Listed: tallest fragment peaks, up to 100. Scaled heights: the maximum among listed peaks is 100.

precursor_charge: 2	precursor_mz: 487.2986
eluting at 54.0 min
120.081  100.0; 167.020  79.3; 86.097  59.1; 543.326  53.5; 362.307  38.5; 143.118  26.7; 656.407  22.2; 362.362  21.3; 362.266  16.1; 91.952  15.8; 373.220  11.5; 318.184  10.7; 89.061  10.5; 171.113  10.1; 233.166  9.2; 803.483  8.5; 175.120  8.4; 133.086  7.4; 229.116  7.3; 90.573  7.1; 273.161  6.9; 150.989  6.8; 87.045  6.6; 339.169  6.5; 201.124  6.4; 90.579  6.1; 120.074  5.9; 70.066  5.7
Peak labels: 175.12 y1, 373.22 y3, 543.33 y5, 656.41 y6, 803.48 y7, 171.11 b2, 318.18 b3, 143.12 a2, 70.07 immonium P, 86.10 immonium L/I, 120.08 immonium F
Ranked matches:
  GLFLGLPTR, probability 99%
Modified residues: none; Calculated monoisotopic mass: 972.5757 Da; Error: +7.2 ppm; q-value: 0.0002; Protein: Mitochondrial substrate carrier family protein N (mcfN, Q54BF6); Residues: 261-269; Neutral mass: 972.583 Da; Order not shown by the fragments: G1-L2, G5-L6, P7-T8

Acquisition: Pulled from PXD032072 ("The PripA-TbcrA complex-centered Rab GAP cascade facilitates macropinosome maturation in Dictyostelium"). The analysed material came from Dictyostelium discoideum. Digestion enzyme: trypsin. Fragmentation by HCD; spectra measured on Q Exactive.